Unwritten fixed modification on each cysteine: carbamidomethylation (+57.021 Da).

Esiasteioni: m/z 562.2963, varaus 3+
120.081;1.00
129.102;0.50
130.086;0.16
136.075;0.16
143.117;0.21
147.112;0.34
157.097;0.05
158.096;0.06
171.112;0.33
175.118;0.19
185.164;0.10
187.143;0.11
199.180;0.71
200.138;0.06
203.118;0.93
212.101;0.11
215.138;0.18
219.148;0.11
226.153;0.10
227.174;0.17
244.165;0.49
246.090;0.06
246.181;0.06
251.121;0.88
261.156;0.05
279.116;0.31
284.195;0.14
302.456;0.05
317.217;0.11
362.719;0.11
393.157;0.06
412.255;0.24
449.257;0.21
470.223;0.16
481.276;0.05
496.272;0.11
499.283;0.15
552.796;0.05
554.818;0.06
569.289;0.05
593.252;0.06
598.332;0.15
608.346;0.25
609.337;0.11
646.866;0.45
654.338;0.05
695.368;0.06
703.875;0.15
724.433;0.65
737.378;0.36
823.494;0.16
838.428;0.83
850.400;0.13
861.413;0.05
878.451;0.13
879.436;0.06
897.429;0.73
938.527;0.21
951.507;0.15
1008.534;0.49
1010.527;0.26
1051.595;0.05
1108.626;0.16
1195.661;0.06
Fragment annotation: 120.081: imm(F), 129.102: y1-H2O, 130.086: y1-NH3, 147.112: y1, 212.101: internal NP, 226.153: y2-H2O, 244.165: y2, 246.090: internal MN, 251.121: a2, 279.116: b2, 362.719: y7++, 393.157: b3, 412.255: y4, 470.223: internal PSGLD, 481.276: y5-H2O, 499.283: y5, 554.818: y11++, 569.289: internal PSGLDV, 598.332: y12++, 646.866: y13++, 695.368: y14-NH3++, 703.875: y14++, 724.433: y7, 823.494: y8, 938.527: y9, 1051.595: y10, 1108.626: y11, 1195.661: y12
Shortlist:
1) FMNPSGLDVPKSPAPK 99%
Mods: none
Calculated mass: 1683.8654 Da
Matched intensity: 47%
Bond coverage: 12 of 15
Protein match: Uncharacterized protein (100113781, A0A7M6UW94)
Probably co-isolated: LGLTEYQAVK/2 at m/z 561.31, with 171.112: b2, 246.181: y2, 284.195: b3, 317.217: y3, 737.378: y6, 838.428: y7, 951.507: y8, 1008.534: y9

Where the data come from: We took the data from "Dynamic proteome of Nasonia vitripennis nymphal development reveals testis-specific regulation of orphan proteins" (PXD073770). Sample from Nasonia vitripennis. The protein sample was treated with trypsin for digestion. The experiment used Q Exactive HF as its mass spectrometer.